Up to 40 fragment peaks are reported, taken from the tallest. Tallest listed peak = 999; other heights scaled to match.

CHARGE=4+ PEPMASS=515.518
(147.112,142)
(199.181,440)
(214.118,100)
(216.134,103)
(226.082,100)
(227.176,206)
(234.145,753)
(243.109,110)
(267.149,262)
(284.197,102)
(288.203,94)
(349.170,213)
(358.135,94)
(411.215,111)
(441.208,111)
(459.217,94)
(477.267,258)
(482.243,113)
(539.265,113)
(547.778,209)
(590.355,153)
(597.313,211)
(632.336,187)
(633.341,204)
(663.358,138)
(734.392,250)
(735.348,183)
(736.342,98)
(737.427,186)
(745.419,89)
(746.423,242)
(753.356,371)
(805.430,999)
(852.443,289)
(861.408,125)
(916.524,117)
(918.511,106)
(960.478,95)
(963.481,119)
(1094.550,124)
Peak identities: 147.112 (y1); 234.145 (y2); 349.170 (y3); 477.267 (y4); 590.355 (y5); 737.427 (y6); 852.443 (y7); 1094.550 (y9); 547.778 (y9²⁺); 597.313 (y10²⁺); 753.356 (b6); 735.348 (b12²⁺); 216.134 (y2-H2O); 963.481 (y8-NH3); 482.243 (y8-NH3²⁺); 539.265 (y9-NH3²⁺); 736.342 (b6-NH3); 267.149 (a2); 214.118 (internal VN); 243.109 (internal NQ); 358.135 (internal NQD); 459.217 (internal KDNT)
Peptide candidates:
* FFKDNTLVNQDFIKDSK, probability 0.99
Calculated monoisotopic mass: 2058.0422 Da; Intensity explained: 54%; Cleavages seen: 10 of 16; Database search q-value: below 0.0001; Observed mass: 2058.043 Da

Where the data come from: The sample was taken from Maribacter sp. MAR_2009_72. Cells pelleted, bead-beating lysis, short SDS-PAGE run, in-gel trypsin digestion, C18 desalting; EASY-nLC 1200 with self-packed C18 column, 85 min gradient, Q Exactive HF data-dependent top 15 acquisition, label-free quantification. Experimental condition: strain: MAR_2009_72 (DSM 29384); material: cells; medium: HaHa_100V with 0.3 g/L casamino acids; treatment: galactose; dose: 2 g/L; time: harvest at OD600 0.25. Peptides were produced with trypsin as the protease. For these measurements the instrument was Q Exactive HF and fragmentation was done by HCD.